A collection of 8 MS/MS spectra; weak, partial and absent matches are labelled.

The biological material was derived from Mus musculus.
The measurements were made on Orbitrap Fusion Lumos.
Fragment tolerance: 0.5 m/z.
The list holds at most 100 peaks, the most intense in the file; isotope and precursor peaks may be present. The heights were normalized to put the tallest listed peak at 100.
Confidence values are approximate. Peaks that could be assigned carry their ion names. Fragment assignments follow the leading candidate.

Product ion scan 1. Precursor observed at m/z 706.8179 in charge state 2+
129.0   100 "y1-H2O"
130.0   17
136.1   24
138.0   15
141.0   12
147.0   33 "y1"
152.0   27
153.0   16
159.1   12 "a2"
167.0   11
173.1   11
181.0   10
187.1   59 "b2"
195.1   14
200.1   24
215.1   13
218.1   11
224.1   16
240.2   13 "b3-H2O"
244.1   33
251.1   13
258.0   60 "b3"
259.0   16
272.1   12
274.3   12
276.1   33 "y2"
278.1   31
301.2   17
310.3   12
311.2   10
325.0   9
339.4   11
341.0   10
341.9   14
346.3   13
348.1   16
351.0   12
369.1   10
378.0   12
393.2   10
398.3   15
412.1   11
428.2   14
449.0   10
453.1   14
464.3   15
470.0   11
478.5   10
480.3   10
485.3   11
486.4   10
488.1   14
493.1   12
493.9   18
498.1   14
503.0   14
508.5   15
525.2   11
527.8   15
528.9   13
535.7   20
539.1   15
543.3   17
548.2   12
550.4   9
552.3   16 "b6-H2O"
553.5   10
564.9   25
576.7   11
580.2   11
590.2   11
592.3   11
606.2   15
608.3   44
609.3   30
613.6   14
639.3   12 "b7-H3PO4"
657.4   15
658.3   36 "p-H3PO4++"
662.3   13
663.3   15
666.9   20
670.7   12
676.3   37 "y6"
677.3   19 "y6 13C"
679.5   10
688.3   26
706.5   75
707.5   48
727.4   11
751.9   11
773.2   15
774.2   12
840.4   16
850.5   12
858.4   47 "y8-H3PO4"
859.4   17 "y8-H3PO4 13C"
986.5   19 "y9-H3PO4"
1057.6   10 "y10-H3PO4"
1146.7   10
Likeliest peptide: GEAAKLS(ph)PSSEEK
Confidence: strong, 95%
Residues the ladder does not order: G1-E2, A4-S7, P8-E11

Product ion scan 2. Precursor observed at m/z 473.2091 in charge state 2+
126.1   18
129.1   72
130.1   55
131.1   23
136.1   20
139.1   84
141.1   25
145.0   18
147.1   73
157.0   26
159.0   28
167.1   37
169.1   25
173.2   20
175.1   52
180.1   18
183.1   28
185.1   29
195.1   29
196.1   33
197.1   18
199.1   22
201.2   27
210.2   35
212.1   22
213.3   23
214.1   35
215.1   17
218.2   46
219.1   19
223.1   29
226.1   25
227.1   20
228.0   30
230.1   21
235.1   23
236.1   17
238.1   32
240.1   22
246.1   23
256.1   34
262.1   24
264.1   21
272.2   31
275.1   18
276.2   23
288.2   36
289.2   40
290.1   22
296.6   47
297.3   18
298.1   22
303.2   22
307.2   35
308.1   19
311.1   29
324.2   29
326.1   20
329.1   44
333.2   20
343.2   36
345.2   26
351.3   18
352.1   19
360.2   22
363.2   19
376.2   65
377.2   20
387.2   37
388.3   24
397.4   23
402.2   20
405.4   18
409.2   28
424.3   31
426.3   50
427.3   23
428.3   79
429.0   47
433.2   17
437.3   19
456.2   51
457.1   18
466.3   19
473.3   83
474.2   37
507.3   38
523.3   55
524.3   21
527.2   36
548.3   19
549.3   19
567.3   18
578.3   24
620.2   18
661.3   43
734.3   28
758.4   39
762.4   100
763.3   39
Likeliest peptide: not identified

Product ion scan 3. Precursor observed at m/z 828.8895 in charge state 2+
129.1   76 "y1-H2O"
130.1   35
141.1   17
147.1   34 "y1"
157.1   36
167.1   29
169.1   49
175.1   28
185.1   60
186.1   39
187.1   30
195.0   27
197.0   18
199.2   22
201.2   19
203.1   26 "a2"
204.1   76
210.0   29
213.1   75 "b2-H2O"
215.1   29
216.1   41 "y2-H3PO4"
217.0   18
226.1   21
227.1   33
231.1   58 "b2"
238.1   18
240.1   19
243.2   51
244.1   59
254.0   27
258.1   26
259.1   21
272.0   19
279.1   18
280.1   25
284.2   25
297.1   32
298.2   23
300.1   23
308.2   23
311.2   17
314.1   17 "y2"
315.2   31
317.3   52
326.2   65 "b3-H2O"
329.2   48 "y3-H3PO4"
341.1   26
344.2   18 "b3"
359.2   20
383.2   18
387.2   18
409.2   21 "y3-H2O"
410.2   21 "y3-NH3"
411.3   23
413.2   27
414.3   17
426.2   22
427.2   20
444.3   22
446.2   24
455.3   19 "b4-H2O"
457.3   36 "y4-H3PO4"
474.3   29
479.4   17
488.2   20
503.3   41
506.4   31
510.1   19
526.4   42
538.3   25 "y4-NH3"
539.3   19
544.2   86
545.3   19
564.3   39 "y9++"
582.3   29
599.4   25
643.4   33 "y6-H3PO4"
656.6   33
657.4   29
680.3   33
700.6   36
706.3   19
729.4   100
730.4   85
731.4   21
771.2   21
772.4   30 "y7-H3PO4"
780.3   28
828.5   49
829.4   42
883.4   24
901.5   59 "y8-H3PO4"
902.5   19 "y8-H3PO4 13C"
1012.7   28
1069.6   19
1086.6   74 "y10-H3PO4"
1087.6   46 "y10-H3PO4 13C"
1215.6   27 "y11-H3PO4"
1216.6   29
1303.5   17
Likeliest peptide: ETLEGQEEVSKLS(ph)K
Confidence: very strong, 99%
Residues the ladder does not order: E1-T2, E4-G5, Q6-L12

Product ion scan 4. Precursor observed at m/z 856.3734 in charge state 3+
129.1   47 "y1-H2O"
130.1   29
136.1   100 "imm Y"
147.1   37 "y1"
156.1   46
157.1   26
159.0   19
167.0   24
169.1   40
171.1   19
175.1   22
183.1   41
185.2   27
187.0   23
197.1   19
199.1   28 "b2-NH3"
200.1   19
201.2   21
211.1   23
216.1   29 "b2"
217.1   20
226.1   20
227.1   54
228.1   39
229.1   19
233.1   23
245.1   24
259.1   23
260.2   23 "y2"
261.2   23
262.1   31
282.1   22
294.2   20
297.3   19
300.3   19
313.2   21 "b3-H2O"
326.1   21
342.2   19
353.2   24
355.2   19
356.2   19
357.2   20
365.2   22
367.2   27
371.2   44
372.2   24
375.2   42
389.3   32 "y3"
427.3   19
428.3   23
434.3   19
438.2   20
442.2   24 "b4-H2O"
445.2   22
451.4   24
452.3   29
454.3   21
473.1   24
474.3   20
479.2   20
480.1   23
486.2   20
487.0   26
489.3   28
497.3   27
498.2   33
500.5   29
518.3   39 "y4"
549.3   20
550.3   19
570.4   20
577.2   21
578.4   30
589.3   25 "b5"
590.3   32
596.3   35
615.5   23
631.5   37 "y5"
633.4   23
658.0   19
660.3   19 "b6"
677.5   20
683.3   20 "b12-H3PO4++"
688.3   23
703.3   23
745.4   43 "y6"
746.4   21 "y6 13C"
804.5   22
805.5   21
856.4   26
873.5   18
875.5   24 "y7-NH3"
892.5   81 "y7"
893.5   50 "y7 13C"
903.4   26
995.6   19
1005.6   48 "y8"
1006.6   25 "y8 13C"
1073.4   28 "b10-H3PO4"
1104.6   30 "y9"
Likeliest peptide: SKDEEADS(ph)DNYEVLFNLEELK
Confidence: strong, 95%
Residues the ladder does not order: S1-K2, D3-E5, D7-E12

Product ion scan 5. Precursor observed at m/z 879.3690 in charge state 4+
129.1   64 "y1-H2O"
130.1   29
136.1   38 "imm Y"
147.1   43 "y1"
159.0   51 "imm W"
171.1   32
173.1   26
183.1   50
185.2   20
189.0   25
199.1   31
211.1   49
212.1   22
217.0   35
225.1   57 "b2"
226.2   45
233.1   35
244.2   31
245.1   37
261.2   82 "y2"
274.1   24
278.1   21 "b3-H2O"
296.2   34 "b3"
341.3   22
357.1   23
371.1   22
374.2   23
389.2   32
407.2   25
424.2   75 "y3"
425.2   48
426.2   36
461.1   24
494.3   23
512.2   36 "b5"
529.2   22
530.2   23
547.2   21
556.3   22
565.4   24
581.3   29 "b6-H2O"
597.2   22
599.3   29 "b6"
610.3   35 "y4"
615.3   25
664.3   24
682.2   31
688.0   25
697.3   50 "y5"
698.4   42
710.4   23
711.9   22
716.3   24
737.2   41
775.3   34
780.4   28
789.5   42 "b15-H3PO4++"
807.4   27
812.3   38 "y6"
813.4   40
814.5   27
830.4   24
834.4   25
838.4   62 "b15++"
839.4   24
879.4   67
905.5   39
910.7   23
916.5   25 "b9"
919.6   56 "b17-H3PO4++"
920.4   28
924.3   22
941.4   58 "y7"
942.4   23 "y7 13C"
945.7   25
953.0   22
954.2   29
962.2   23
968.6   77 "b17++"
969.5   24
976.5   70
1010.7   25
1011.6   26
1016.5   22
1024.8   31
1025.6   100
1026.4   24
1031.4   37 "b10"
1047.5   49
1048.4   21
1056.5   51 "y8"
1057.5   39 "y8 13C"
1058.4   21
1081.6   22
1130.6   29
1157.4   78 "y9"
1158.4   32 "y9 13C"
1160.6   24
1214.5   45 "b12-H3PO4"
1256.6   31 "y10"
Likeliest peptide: HSAESSTSEDNS(ph)PEHPYLPLVTDEDSWYNK
Confidence: moderate, 80%
Alternative assignments: HSAESSTS(ph)EDNSPEHPYLPLVTDEDSWYNK, very weak, 10%; HSAESST(ph)SEDNSPEHPYLPLVTDEDSWYNK, very weak, 5%

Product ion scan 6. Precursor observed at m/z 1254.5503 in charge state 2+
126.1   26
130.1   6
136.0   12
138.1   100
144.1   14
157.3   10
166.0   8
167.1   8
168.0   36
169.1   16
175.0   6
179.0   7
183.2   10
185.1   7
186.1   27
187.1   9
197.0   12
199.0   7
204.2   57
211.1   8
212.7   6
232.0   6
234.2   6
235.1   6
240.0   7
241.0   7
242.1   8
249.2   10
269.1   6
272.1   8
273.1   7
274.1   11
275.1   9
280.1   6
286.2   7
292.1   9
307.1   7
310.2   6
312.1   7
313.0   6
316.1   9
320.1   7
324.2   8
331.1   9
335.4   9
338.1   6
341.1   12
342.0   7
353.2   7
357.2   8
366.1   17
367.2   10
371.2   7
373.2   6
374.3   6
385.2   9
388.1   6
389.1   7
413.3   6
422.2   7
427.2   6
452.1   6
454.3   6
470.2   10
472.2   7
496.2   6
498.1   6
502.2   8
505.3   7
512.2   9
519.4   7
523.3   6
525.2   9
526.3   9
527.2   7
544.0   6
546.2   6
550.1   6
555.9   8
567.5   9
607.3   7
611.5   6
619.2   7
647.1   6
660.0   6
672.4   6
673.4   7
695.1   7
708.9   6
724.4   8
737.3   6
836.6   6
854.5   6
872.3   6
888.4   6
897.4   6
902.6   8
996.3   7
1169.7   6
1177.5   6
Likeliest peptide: unassigned

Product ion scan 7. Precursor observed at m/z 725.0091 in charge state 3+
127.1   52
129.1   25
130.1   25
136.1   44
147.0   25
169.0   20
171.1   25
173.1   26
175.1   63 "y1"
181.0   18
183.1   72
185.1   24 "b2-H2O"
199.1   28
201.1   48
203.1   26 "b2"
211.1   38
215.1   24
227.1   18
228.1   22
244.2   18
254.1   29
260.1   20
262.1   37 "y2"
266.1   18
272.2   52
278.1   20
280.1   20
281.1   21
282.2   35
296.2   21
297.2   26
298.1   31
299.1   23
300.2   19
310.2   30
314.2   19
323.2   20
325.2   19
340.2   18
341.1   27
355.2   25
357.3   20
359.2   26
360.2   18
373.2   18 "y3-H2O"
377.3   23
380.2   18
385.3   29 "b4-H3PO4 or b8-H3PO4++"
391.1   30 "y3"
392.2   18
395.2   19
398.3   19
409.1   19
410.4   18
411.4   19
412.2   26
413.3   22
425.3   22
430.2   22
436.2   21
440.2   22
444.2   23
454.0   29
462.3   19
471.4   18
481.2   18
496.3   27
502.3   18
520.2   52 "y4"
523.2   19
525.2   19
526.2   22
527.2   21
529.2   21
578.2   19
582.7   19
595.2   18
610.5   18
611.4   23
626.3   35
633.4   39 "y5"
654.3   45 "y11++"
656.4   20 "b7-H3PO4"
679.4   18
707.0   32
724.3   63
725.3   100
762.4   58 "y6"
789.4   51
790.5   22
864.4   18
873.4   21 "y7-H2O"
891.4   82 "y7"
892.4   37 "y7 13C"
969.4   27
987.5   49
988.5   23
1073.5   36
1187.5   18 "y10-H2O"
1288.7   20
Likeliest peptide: AMS(ph)IASILTNTVEELEESR
Confidence: weak, 55%
Alternative assignments: AMSIASILTNT(ph)VEELEESR, very weak, 30%; AMSIASILT(ph)NTVEELEESR, very weak, 10%

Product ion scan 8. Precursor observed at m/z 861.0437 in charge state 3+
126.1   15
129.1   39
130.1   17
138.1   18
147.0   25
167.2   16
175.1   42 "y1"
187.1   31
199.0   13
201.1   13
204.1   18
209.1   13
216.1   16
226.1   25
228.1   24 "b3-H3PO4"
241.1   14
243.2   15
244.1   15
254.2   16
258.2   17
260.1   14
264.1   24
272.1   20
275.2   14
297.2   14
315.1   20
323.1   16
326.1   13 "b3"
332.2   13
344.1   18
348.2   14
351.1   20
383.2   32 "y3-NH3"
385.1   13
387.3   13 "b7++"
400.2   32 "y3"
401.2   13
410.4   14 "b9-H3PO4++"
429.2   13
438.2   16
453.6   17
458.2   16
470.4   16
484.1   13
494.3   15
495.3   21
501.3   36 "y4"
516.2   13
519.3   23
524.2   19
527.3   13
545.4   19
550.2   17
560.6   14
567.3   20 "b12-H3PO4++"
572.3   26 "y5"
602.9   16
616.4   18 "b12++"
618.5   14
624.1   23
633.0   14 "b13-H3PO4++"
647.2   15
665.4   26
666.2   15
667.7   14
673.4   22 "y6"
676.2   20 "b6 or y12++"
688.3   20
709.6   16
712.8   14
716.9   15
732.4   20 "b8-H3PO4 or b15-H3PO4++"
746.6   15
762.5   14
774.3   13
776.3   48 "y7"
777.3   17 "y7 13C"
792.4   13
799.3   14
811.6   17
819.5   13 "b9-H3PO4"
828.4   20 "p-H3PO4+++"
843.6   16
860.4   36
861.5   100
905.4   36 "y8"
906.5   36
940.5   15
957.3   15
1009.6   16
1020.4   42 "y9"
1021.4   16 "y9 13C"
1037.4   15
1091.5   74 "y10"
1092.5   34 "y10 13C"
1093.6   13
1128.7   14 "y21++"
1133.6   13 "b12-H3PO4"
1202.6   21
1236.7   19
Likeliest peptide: SGT(ph)PPRPGSVTNMQADECTATPQR
Confidence: moderate, 70%
Alternative assignments: S(ph)GTPPRPGSVTNMQADECTATPQR, very weak, 25%